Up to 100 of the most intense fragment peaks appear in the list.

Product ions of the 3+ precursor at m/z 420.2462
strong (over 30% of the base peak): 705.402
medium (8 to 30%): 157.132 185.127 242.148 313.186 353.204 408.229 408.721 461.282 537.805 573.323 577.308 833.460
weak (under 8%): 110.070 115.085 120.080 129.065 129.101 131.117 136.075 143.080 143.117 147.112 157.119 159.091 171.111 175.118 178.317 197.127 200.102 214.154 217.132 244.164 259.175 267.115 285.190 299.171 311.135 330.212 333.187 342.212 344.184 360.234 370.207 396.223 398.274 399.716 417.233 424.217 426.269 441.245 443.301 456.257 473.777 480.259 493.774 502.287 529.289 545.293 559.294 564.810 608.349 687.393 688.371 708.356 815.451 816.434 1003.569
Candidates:
1. LAAGLQPFTGRK - almost certain, 99%
PTMs: none
Matched intensity: 84%
Bond coverage: 10 of 11
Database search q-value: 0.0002
Order not fixed by the main ion series: G10-R11
Fragment annotation: 147.112 = y1, 360.234 = y3, 461.282 = y4, 608.349 = y5, 705.402 = y6, 353.204 = y6++, 833.460 = y7, 417.233 = y7++, 473.777 = y8++, 1003.569 = y9, 502.287 = y9++, 537.805 = y10++, 573.323 = y11++, 185.127 = b2, 313.186 = b4, 426.269 = b5, 129.101 = y1-H2O, 687.393 = y6-H2O, 688.371 = y6-NH3, 815.451 = y7-H2O, 816.434 = y7-NH3, 408.229 = y7-H2O++, 408.721 = y7-NH3++, 493.774 = y9-NH3++, 529.289 = y10-NH3++, 564.810 = y11-NH3++, 157.132 = a2, 285.190 = a4, 398.274 = a5, 115.085 = int. AA-CO, 129.065 = int. AG, 143.080 = int. AA, 143.117 = int. GL-CO, 171.111 = int. GL, 200.102 = int. AAG, 214.154 = int. LQ-CO, 242.148 = int. LQ, 299.171 = int. GLQ, 370.207 = int. AGLQ, 396.223 = int. GLQP, 559.294 = int. PFTGR, 120.080 = imm F

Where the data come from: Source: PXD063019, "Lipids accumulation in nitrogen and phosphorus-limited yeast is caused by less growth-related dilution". The study's record names Yarrowia lipolytica and Rhodotorula toruloides. Experimental condition: strain: IFO0880; material: cells; method: label-free data-dependent acquisition, Orbitrap Fusion Lumos. The protease used was trypsin. MS2 fragmentation method: HCD.